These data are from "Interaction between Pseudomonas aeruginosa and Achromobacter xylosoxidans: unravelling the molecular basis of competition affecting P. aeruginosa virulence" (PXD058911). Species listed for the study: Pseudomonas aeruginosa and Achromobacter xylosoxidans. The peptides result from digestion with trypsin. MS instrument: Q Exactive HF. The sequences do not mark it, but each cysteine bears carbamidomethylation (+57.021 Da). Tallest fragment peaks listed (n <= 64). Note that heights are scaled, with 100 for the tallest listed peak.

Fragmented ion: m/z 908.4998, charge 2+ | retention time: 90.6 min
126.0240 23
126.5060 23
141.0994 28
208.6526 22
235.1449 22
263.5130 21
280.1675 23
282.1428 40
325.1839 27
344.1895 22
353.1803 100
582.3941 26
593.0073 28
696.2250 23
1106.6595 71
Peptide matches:
#1 [-17.0265]-QVAALEDPFVLIFDKK | low, 60%
Peak assignments: 1106.6595 = y9; 282.1428 = b3 +[-17.0265]-QVA; 353.1803 = b4 +A